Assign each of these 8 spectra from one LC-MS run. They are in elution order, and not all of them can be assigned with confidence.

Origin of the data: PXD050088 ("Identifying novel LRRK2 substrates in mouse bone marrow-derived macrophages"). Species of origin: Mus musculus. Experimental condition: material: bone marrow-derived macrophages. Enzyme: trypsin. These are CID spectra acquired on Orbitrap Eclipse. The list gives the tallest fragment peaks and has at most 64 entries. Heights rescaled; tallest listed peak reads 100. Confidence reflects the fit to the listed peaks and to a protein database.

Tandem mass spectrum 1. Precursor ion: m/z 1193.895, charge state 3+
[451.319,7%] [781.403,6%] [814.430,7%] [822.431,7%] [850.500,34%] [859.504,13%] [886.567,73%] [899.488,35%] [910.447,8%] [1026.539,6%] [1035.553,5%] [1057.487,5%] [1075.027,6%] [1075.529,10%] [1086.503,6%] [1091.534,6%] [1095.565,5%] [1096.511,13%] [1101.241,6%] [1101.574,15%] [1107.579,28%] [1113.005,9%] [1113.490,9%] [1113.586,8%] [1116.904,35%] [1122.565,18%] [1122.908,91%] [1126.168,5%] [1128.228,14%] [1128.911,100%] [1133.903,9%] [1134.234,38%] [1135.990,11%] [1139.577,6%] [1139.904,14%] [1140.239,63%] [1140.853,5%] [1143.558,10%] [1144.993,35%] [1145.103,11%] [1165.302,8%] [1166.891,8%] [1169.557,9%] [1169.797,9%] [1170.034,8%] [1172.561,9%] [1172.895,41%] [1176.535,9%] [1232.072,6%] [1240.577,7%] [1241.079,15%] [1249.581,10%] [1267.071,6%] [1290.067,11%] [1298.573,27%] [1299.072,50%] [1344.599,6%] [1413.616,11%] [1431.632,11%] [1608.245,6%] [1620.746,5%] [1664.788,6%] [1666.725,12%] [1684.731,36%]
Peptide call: (tmtpro)-EAFEEM(ox)EGTSPSS(ph)PPHSVARS(ph)PPGLAK(tmtpro) [favoured]; or (tmtpro)-EAFEEM(ox)EGTSPS(ph)SPPHSVARS(ph)PPGLAK(tmtpro) [outside chance]
The doubt is over which residue is modified.
Source protein: Tensin-1 (Tns1, E9Q0S6)
Labelled peaks (best match):
[451.319,7%] [y1+] [781.403,6%] [b4+] [814.430,7%] [unknown] [822.431,7%] [unknown] [850.500,34%] [y14-H3PO4++] [859.504,13%] [unknown] [886.567,73%] [y6+] [899.488,35%] [y14++] [910.447,8%] [b5+] [1026.539,6%] [unknown] [1035.553,5%] [y7-H2O+] [1057.487,5%] [b6+] [1075.027,6%] [y17++] [1075.529,10%] [y17++ isotope] [1086.503,6%] [unknown] [1091.534,6%] [unknown] [1095.565,5%] [unknown] [1096.511,13%] [unknown] [1101.241,6%] [unknown] [1101.574,15%] [unknown] [1107.579,28%] [unknown] [1113.005,9%] [unknown] [1113.490,9%] [unknown] [1113.586,8%] [unknown] [1116.904,35%] [unknown] [1122.565,18%] [unknown] [1122.908,91%] [unknown] [1126.168,5%] [unknown] [1128.228,14%] [unknown] [1128.911,100%] [unknown] [1133.903,9%] [unknown] [1134.234,38%] [unknown] [1135.990,11%] [unknown] [1139.577,6%] [unknown] [1139.904,14%] [unknown] [1140.239,63%] [unknown] [1140.853,5%] [unknown] [1143.558,10%] [unknown] [1144.993,35%] [unknown] [1145.103,11%] [unknown] [1165.302,8%] [unknown] [1166.891,8%] [unknown] [1169.557,9%] [unknown] [1169.797,9%] [unknown] [1170.034,8%] [unknown] [1172.561,9%] [precursor-CH4SO+++] [1172.895,41%] [unknown] [1176.535,9%] [unknown] [1232.072,6%] [unknown] [1240.577,7%] [unknown] [1241.079,15%] [unknown] [1249.581,10%] [unknown] [1267.071,6%] [unknown] [1290.067,11%] [unknown] [1298.573,27%] [b21-H3PO4++] [1299.072,50%] [b21-H3PO4++ isotope] [1344.599,6%] [b9+] [1413.616,11%] [b10-H2O+] [1431.632,11%] [b10+] [1608.245,6%] [unknown] [1620.746,5%] [unknown] [1664.788,6%] [unknown] [1666.725,12%] [unknown] [1684.731,36%] [b13-H3PO4+]

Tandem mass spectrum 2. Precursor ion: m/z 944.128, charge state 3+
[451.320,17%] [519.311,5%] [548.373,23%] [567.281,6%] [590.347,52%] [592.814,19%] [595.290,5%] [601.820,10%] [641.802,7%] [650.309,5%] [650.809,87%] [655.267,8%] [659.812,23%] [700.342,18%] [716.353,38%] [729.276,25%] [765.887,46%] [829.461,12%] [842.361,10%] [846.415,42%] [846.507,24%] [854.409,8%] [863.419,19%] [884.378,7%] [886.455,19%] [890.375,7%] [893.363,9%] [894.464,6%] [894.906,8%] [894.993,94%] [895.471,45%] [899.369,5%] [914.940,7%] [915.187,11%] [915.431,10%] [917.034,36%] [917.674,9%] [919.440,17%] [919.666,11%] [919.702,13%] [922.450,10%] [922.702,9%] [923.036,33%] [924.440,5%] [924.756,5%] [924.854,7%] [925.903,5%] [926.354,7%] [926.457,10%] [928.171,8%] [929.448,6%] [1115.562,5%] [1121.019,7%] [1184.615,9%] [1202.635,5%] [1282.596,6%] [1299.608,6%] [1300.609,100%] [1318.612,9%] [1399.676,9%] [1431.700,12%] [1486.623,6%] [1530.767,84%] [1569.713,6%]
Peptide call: (tmtpro)-DVAPPM(ox)EEEIVPGNDTTS(ph)PK(tmtpro) [favoured]; or (tmtpro)-DVAPPM(ox)EEEIVPGNDT(ph)TSPK(tmtpro) [outside chance]; or (tmtpro)-DVAPPM(ox)EEEIVPGNDTT(ph)SPK(tmtpro) [outside chance]
The doubt is over which residue is modified.
Source protein: Microtubule-associated protein 4 (Map4, P27546)
Labelled peaks (best match):
[451.320,17%] [y1+] [519.311,5%] [b2+] [548.373,23%] [y2+] [567.281,6%] [unknown] [590.347,52%] [b3+] [592.814,19%] [unknown] [595.290,5%] [unknown] [601.820,10%] [y9-H3PO4++] [641.802,7%] [y9-H2O++] [650.309,5%] [unknown] [650.809,87%] [y9++] [655.267,8%] [unknown] [659.812,23%] [unknown] [700.342,18%] [y10++] [716.353,38%] [unknown] [729.276,25%] [int PPM(ox)EEE] [765.887,46%] [unknown] [829.461,12%] [unknown] [842.361,10%] [unknown] [846.415,42%] [unknown] [846.507,24%] [unknown] [854.409,8%] [unknown] [863.419,19%] [unknown] [884.378,7%] [unknown] [886.455,19%] [unknown] [890.375,7%] [unknown] [893.363,9%] [unknown] [894.464,6%] [unknown] [894.906,8%] [unknown] [894.993,94%] [unknown] [895.471,45%] [unknown] [899.369,5%] [unknown] [914.940,7%] [unknown] [915.187,11%] [unknown] [915.431,10%] [unknown] [917.034,36%] [unknown] [917.674,9%] [unknown] [919.440,17%] [unknown] [919.666,11%] [unknown] [919.702,13%] [unknown] [922.450,10%] [unknown] [922.702,9%] [unknown] [923.036,33%] [unknown] [924.440,5%] [unknown] [924.756,5%] [unknown] [924.854,7%] [unknown] [925.903,5%] [unknown] [926.354,7%] [unknown] [926.457,10%] [unknown] [928.171,8%] [unknown] [929.448,6%] [unknown] [1115.562,5%] [unknown] [1121.019,7%] [y17++] [1184.615,9%] [unknown] [1202.635,5%] [y9-H3PO4+] [1282.596,6%] [y9-H2O+] [1299.608,6%] [unknown] [1300.609,100%] [y9+] [1318.612,9%] [b9+] [1399.676,9%] [y10+] [1431.700,12%] [b10+] [1486.623,6%] [unknown] [1530.767,84%] [b11+] [1569.713,6%] [unknown]

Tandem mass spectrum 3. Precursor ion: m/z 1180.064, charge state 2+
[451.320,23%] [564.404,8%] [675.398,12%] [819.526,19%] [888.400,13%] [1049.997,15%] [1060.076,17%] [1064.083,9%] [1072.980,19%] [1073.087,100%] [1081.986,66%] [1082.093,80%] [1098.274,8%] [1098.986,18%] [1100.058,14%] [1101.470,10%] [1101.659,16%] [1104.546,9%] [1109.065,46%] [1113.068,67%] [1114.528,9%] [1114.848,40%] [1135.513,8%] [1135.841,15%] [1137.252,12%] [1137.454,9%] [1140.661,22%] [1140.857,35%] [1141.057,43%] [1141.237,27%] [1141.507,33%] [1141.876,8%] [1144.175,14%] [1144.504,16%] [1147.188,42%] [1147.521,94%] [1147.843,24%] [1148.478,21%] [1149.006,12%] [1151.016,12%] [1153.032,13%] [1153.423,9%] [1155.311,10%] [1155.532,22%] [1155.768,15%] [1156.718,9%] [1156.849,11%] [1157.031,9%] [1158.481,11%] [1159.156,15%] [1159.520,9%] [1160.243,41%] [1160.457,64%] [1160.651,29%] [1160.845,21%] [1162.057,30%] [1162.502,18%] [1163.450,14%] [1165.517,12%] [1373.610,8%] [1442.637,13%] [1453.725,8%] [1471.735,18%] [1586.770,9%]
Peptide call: (tmtpro)-S(ph)TSIDTGPTES(ph)PASLK(tmtpro) [uncertain]; or (tmtpro)-STS(ph)IDTGPTES(ph)PASLK(tmtpro) [outside chance]; or (tmtpro)-ST(ph)SIDTGPTES(ph)PASLK(tmtpro) [outside chance]
The doubt is over which residue is modified.
Source protein: Intersectin-1 (Itsn1, Q9Z0R4)
Labelled peaks (best match):
[451.320,23%] [y1+] [564.404,8%] [y2+] [675.398,12%] [b4-H3PO4+] [819.526,19%] [y5+] [888.400,13%] [b5+] [1049.997,15%] [unknown] [1060.076,17%] [unknown] [1064.083,9%] [unknown] [1072.980,19%] [unknown] [1073.087,100%] [unknown] [1081.986,66%] [unknown] [1082.093,80%] [unknown] [1098.274,8%] [unknown] [1098.986,18%] [unknown] [1100.058,14%] [unknown] [1101.470,10%] [unknown] [1101.659,16%] [unknown] [1104.546,9%] [unknown] [1109.065,46%] [unknown] [1113.068,67%] [unknown] [1114.528,9%] [unknown] [1114.848,40%] [unknown] [1135.513,8%] [unknown] [1135.841,15%] [unknown] [1137.252,12%] [unknown] [1137.454,9%] [unknown] [1140.661,22%] [unknown] [1140.857,35%] [unknown] [1141.057,43%] [unknown] [1141.237,27%] [unknown] [1141.507,33%] [unknown] [1141.876,8%] [unknown] [1144.175,14%] [unknown] [1144.504,16%] [unknown] [1147.188,42%] [unknown] [1147.521,94%] [unknown] [1147.843,24%] [unknown] [1148.478,21%] [unknown] [1149.006,12%] [unknown] [1151.016,12%] [unknown] [1153.032,13%] [unknown] [1153.423,9%] [unknown] [1155.311,10%] [unknown] [1155.532,22%] [unknown] [1155.768,15%] [unknown] [1156.718,9%] [unknown] [1156.849,11%] [unknown] [1157.031,9%] [unknown] [1158.481,11%] [unknown] [1159.156,15%] [unknown] [1159.520,9%] [unknown] [1160.243,41%] [unknown] [1160.457,64%] [unknown] [1160.651,29%] [unknown] [1160.845,21%] [unknown] [1162.057,30%] [unknown] [1162.502,18%] [unknown] [1163.450,14%] [unknown] [1165.517,12%] [unknown] [1373.610,8%] [b10+] [1442.637,13%] [b11-H3PO4+] [1453.725,8%] [y11-H2O+] [1471.735,18%] [y11+] [1586.770,9%] [y12+]

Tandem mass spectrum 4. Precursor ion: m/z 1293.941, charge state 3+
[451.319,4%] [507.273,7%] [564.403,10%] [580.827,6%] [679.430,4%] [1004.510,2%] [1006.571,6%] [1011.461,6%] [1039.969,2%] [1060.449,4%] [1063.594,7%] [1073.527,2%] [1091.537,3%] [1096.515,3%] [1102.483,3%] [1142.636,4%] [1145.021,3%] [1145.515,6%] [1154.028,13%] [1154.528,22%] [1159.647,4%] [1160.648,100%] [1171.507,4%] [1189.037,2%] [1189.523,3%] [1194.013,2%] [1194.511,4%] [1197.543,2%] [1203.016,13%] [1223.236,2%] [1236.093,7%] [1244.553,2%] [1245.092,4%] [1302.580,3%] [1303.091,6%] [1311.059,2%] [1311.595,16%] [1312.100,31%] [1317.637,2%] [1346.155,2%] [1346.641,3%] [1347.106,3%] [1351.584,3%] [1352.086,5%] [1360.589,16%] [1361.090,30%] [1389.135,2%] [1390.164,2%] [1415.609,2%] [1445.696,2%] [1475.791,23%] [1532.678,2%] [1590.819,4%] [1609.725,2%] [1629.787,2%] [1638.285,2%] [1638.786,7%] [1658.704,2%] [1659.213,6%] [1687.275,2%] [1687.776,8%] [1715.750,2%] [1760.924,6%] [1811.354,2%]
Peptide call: (tmtpro)-SDSRAS(ph)NSPEQSSC(cam)LEGLDSEVPGPTEDLK(tmtpro) [uncertain]; or (tmtpro)-SDS(ph)RASNSPEQSSC(cam)LEGLDSEVPGPTEDLK(tmtpro) [outside chance]; or (tmtpro)-SDSRASNS(ph)PEQSSC(cam)LEGLDSEVPGPTEDLK(tmtpro) [outside chance]
The doubt is over which residue is modified.
Source protein: Leucine-rich repeat flightless-interacting protein 1 (Lrrfip1, Q3UZ39)
Labelled peaks (best match):
[451.319,4%] [y1+] [507.273,7%] [b2+] [564.403,10%] [y2+] [580.827,6%] [y8++] [679.430,4%] [y3+] [1004.510,2%] [b7-H3PO4+] [1006.571,6%] [y6+] [1011.461,6%] [b16-H3PO4++] [1039.969,2%] [b17-H3PO4++] [1060.449,4%] [b16++] [1063.594,7%] [y7+] [1073.527,2%] [y17-NH3++] [1091.537,3%] [b8-H3PO4+] [1096.515,3%] [b18-H3PO4++] [1102.483,3%] [b7+] [1142.636,4%] [y8-H2O+] [1145.021,3%] [unknown] [1145.515,6%] [unknown] [1154.028,13%] [b19-H3PO4++] [1154.528,22%] [b19-H3PO4++ isotope] [1159.647,4%] [unknown] [1160.648,100%] [y8+] [1171.507,4%] [b8-H2O+] [1189.037,2%] [unknown] [1189.523,3%] [b8+] [1194.013,2%] [b19-H2O++] [1194.511,4%] [b19-NH3++] [1197.543,2%] [b20-H3PO4++] [1203.016,13%] [b19++] [1223.236,2%] [unknown] [1236.093,7%] [unknown] [1244.553,2%] [unknown] [1245.092,4%] [unknown] [1302.580,3%] [unknown] [1303.091,6%] [unknown] [1311.059,2%] [b21++] [1311.595,16%] [b22-H3PO4++] [1312.100,31%] [b22-H3PO4++ isotope] [1317.637,2%] [b10-H3PO4+] [1346.155,2%] [y22++] [1346.641,3%] [unknown] [1347.106,3%] [unknown] [1351.584,3%] [b22-H2O++] [1352.086,5%] [b22-H2O++ isotope] [1360.589,16%] [b22++] [1361.090,30%] [b22++ isotope] [1389.135,2%] [unknown] [1390.164,2%] [unknown] [1415.609,2%] [b10+] [1445.696,2%] [b11-H3PO4+] [1475.791,23%] [y11+] [1532.678,2%] [unknown] [1590.819,4%] [y12+] [1609.725,2%] [b28-H3PO4++] [1629.787,2%] [unknown] [1638.285,2%] [y28-H3PO4++] [1638.786,7%] [y28-H3PO4++ isotope] [1658.704,2%] [b28++] [1659.213,6%] [b28++ isotope] [1687.275,2%] [y28++] [1687.776,8%] [unknown] [1715.750,2%] [unknown] [1760.924,6%] [y14+] [1811.354,2%] [unknown]

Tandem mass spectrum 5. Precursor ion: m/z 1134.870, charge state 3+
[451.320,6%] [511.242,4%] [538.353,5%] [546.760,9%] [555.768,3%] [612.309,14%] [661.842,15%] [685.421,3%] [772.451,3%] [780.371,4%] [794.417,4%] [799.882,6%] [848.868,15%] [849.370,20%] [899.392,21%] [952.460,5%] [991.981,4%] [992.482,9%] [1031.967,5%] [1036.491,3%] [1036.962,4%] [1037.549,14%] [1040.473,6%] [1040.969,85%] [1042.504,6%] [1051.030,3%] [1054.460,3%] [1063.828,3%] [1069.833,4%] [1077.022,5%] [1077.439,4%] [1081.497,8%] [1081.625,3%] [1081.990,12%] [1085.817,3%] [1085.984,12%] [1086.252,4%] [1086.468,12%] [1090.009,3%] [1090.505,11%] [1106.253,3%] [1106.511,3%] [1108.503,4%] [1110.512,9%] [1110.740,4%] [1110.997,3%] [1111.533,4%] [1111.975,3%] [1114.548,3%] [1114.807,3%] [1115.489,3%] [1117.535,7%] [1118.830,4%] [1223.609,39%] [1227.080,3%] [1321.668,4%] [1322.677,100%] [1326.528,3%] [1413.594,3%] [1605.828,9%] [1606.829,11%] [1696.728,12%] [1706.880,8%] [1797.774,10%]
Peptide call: (tmtpro)-DSASDTASAIVPSVTPSVDS(ph)DDESFSK(tmtpro) [favoured]; or (tmtpro)-DSASDTASAIVPSVTPS(ph)VDSDDESFSK(tmtpro) [outside chance]; or (tmtpro)-DSASDTASAIVPSVTPSVDSDDES(ph)FSK(tmtpro) [outside chance]
The doubt is over which residue is modified.
Source protein: Rab11 family-interacting protein 1 (Rab11fip1, Q9D620)
Labelled peaks (best match):
[451.320,6%] [y1+] [511.242,4%] [unknown] [538.353,5%] [y2+] [546.760,9%] [unknown] [555.768,3%] [unknown] [612.309,14%] [unknown] [661.842,15%] [unknown] [685.421,3%] [y3+] [772.451,3%] [y4+] [780.371,4%] [b5+] [794.417,4%] [unknown] [799.882,6%] [y12-H3PO4++] [848.868,15%] [y12++] [849.370,20%] [y12++ isotope] [899.392,21%] [y13++] [952.460,5%] [b7+] [991.981,4%] [y16-H3PO4++] [992.482,9%] [y16-H3PO4++ isotope] [1031.967,5%] [y16-H2O++] [1036.491,3%] [unknown] [1036.962,4%] [unknown] [1037.549,14%] [unknown] [1040.473,6%] [unknown] [1040.969,85%] [y16++] [1042.504,6%] [unknown] [1051.030,3%] [unknown] [1054.460,3%] [unknown] [1063.828,3%] [unknown] [1069.833,4%] [unknown] [1077.022,5%] [unknown] [1077.439,4%] [unknown] [1081.497,8%] [y17-H2O++] [1081.625,3%] [unknown] [1081.990,12%] [y17-NH3++] [1085.817,3%] [unknown] [1085.984,12%] [unknown] [1086.252,4%] [unknown] [1086.468,12%] [unknown] [1090.009,3%] [unknown] [1090.505,11%] [y17++] [1106.253,3%] [unknown] [1106.511,3%] [unknown] [1108.503,4%] [unknown] [1110.512,9%] [unknown] [1110.740,4%] [unknown] [1110.997,3%] [unknown] [1111.533,4%] [unknown] [1111.975,3%] [unknown] [1114.548,3%] [unknown] [1114.807,3%] [unknown] [1115.489,3%] [unknown] [1117.535,7%] [unknown] [1118.830,4%] [unknown] [1223.609,39%] [b10+] [1227.080,3%] [unknown] [1321.668,4%] [unknown] [1322.677,100%] [b11+] [1326.528,3%] [unknown] [1413.594,3%] [unknown] [1605.828,9%] [b14+] [1606.829,11%] [b14+ isotope] [1696.728,12%] [y12+] [1706.880,8%] [b15+] [1797.774,10%] [y13+]

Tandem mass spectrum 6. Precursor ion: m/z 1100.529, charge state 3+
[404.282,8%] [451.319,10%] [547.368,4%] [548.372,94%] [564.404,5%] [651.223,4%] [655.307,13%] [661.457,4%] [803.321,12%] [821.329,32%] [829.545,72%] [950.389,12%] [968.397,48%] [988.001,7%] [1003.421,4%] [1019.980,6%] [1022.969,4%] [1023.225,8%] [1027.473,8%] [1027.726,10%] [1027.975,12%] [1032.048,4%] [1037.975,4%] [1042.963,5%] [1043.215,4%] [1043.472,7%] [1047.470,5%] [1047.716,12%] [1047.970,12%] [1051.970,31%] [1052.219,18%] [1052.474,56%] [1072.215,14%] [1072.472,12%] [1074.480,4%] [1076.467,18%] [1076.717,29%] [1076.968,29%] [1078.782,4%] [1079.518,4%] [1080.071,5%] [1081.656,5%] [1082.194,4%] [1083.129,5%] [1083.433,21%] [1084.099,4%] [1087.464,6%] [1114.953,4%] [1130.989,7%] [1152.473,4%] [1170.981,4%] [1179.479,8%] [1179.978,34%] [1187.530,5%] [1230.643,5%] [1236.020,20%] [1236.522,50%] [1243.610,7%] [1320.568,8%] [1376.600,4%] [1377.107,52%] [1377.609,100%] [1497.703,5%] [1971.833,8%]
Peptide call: (tmtpro)-VAAVDDESDYQTEY(ph)EEELPAIPK(tmtpro) [uncertain]; or (tmtpro)-VAAVDDESDY(ph)QTEYEEELPAIPK(tmtpro) [outside chance]
The doubt is over which residue is modified.
Labelled peaks (best match):
[404.282,8%] [b1+] [451.319,10%] [y1+] [547.368,4%] [unknown] [548.372,94%] [y2+] [564.404,5%] [unknown] [651.223,4%] [unknown] [655.307,13%] [unknown] [661.457,4%] [y3+] [803.321,12%] [unknown] [821.329,32%] [unknown] [829.545,72%] [y5+] [950.389,12%] [unknown] [968.397,48%] [unknown] [988.001,7%] [unknown] [1003.421,4%] [unknown] [1019.980,6%] [unknown] [1022.969,4%] [unknown] [1023.225,8%] [unknown] [1027.473,8%] [unknown] [1027.726,10%] [unknown] [1027.975,12%] [unknown] [1032.048,4%] [unknown] [1037.975,4%] [unknown] [1042.963,5%] [unknown] [1043.215,4%] [unknown] [1043.472,7%] [unknown] [1047.470,5%] [unknown] [1047.716,12%] [unknown] [1047.970,12%] [unknown] [1051.970,31%] [unknown] [1052.219,18%] [unknown] [1052.474,56%] [unknown] [1072.215,14%] [unknown] [1072.472,12%] [unknown] [1074.480,4%] [unknown] [1076.467,18%] [unknown] [1076.717,29%] [unknown] [1076.968,29%] [unknown] [1078.782,4%] [unknown] [1079.518,4%] [unknown] [1080.071,5%] [unknown] [1081.656,5%] [unknown] [1082.194,4%] [unknown] [1083.129,5%] [unknown] [1083.433,21%] [unknown] [1084.099,4%] [unknown] [1087.464,6%] [unknown] [1114.953,4%] [unknown] [1130.989,7%] [unknown] [1152.473,4%] [unknown] [1170.981,4%] [unknown] [1179.479,8%] [unknown] [1179.978,34%] [unknown] [1187.530,5%] [unknown] [1230.643,5%] [unknown] [1236.020,20%] [unknown] [1236.522,50%] [unknown] [1243.610,7%] [unknown] [1320.568,8%] [unknown] [1376.600,4%] [unknown] [1377.107,52%] [unknown] [1377.609,100%] [y20++] [1497.703,5%] [b11+] [1971.833,8%] [unknown]

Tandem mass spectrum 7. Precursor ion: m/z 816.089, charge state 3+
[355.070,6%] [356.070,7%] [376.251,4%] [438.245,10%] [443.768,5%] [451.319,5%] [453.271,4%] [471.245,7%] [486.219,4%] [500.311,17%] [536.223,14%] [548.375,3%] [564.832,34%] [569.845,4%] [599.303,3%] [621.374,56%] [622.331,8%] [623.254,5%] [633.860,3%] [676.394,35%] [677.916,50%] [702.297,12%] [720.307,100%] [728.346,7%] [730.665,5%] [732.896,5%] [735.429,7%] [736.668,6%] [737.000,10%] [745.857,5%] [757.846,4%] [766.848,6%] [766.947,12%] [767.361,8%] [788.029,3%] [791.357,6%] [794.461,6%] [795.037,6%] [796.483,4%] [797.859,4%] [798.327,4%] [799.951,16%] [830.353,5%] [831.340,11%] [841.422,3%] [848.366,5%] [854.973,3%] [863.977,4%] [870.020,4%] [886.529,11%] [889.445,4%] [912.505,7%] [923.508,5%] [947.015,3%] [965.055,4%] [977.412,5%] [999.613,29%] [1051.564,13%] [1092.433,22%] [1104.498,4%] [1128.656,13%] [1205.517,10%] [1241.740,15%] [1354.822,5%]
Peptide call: (tmtpro)-ATAQPIIEILDEQPSPS(ph)PR [secure]
Formula: C98[13C]7H174N25[15N]2O37P | Bonds covered: 12 of 18 | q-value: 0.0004 | Source protein: Sp110 nuclear body protein (Sp110, Q8BVK9)
Labelled peaks:
[355.070,6%] [unknown] [356.070,7%] [unknown] [376.251,4%] [b1+] [438.245,10%] [y4-H3PO4+] [443.768,5%] [unknown] [451.319,5%] [unknown] [453.271,4%] [int PIIE] [471.245,7%] [int EILD] [486.219,4%] [int LDEQ] [500.311,17%] [unknown] [536.223,14%] [y4+] [548.375,3%] [unknown] [564.832,34%] [unknown] [569.845,4%] [unknown] [599.303,3%] [unknown] [621.374,56%] [unknown] [622.331,8%] [y6-H3PO4+] [623.254,5%] [y5+] [633.860,3%] [unknown] [676.394,35%] [b4+] [677.916,50%] [unknown] [702.297,12%] [y6-H2O+] [720.307,100%] [y6+] [728.346,7%] [unknown] [730.665,5%] [unknown] [732.896,5%] [unknown] [735.429,7%] [unknown] [736.668,6%] [unknown] [737.000,10%] [unknown] [745.857,5%] [unknown] [757.846,4%] [unknown] [766.848,6%] [unknown] [766.947,12%] [unknown] [767.361,8%] [unknown] [788.029,3%] [unknown] [791.357,6%] [unknown] [794.461,6%] [unknown] [795.037,6%] [unknown] [796.483,4%] [unknown] [797.859,4%] [unknown] [798.327,4%] [unknown] [799.951,16%] [unknown] [830.353,5%] [y7-H2O+] [831.340,11%] [y7-NH3+] [841.422,3%] [unknown] [848.366,5%] [y7+] [854.973,3%] [unknown] [863.977,4%] [unknown] [870.020,4%] [unknown] [886.529,11%] [b6+] [889.445,4%] [unknown] [912.505,7%] [unknown] [923.508,5%] [unknown] [947.015,3%] [unknown] [965.055,4%] [unknown] [977.412,5%] [y8+] [999.613,29%] [b7+] [1051.564,13%] [unknown] [1092.433,22%] [y9+] [1104.498,4%] [unknown] [1128.656,13%] [b8+] [1205.517,10%] [y10+] [1241.740,15%] [b9+] [1354.822,5%] [b10+]

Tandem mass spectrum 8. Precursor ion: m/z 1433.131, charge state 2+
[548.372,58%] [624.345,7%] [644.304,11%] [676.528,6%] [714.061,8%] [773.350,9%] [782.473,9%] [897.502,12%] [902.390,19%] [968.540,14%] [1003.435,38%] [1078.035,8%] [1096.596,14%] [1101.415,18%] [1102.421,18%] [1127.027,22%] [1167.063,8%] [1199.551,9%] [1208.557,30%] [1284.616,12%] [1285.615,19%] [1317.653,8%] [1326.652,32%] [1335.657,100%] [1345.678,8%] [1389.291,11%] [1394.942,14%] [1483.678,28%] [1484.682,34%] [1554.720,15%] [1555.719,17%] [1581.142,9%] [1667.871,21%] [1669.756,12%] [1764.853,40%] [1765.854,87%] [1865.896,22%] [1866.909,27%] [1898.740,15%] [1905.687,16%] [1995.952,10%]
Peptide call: (ac)-S(ph)LQYGAEETPLAGSY(ph)GAADSFPK(tmtpro) [favoured]; or (ac)-S(ph)LQYGAEETPLAGS(ph)YGAADSFPK(tmtpro) [outside chance]
The doubt is over which residue is modified.
Source protein: Ras-related GTP-binding protein C (Rragc, Q99K70)
Labelled peaks (best match):
[548.372,58%] [y2+] [624.345,7%] [unknown] [644.304,11%] [b6-H3PO4+] [676.528,6%] [unknown] [714.061,8%] [unknown] [773.350,9%] [b7-H3PO4+] [782.473,9%] [y4+] [897.502,12%] [y5+] [902.390,19%] [b8-H3PO4+] [968.540,14%] [y6+] [1003.435,38%] [b9-H3PO4+] [1078.035,8%] [unknown] [1096.596,14%] [y8+] [1101.415,18%] [b9+] [1102.421,18%] [b9+ isotope] [1127.027,22%] [unknown] [1167.063,8%] [unknown] [1199.551,9%] [y20-NH3++] [1208.557,30%] [unknown] [1284.616,12%] [b12-H3PO4+] [1285.615,19%] [b12-H3PO4+ isotope] [1317.653,8%] [unknown] [1326.652,32%] [unknown] [1335.657,100%] [unknown] [1345.678,8%] [unknown] [1389.291,11%] [unknown] [1394.942,14%] [unknown] [1483.678,28%] [y11+] [1484.682,34%] [y11+ isotope] [1554.720,15%] [y12+] [1555.719,17%] [y12+ isotope] [1581.142,9%] [unknown] [1667.871,21%] [unknown] [1669.756,12%] [unknown] [1764.853,40%] [y14+] [1765.854,87%] [unknown] [1865.896,22%] [y15+] [1866.909,27%] [y15+ isotope] [1898.740,15%] [unknown] [1905.687,16%] [unknown] [1995.952,10%] [unknown]